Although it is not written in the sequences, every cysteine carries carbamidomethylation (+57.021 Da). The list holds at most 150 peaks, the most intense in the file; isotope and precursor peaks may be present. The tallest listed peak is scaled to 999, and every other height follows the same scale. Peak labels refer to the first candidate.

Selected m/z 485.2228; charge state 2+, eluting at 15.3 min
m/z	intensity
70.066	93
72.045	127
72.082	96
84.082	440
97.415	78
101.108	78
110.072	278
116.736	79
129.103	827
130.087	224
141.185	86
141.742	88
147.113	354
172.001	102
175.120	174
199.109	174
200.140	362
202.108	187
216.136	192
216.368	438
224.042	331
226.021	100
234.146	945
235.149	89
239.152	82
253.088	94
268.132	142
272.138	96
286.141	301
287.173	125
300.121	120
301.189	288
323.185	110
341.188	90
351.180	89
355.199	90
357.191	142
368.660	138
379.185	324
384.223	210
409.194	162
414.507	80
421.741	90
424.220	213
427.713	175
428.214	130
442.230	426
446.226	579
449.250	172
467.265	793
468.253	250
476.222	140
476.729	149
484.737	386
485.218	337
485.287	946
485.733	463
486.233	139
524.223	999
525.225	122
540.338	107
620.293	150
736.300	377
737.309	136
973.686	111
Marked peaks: y1 +K at 147.113, y2 +S at 234.146, y4 +PD at 446.226, y7^2 +RHD at 427.713, b2 +DR at 272.138, b3 +H at 409.194, b4 +D at 524.223, b6 +PD at 736.300, b6^2 at 368.660, y1-H2O at 129.103, y1-NH3 at 130.087, y2-H2O at 216.136, y4-H2O at 428.214, parent-H2O^2 at 476.222, int(PDS) at 300.121, immonium P at 70.066, immonium K-NH3 at 84.082, immonium K at 101.108, immonium H at 110.072, y2+i at 235.149, b4+i at 525.225, b6+i at 737.309
Candidates, best first:
  DRHDPDSK (confidence 99%)
Precursor error: -0.1 ppm
Source protein: Myosin motor domain-containing protein (Esi_0021_0069, D7FR52)
Precursor neutral mass: 968.431 Da
Order not shown by the fragments: P5-D6

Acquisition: The origin of the sample is Ectocarpus siliculosus. Experimental condition: strain: Ec32; material: histones from isolated nuclei; extract: acid-extracted histones, SDS-PAGE gel band, protease digest. Cleavage enzyme: trypsin. Note that the data were acquired on Q Exactive HF-X with HCD fragmentation.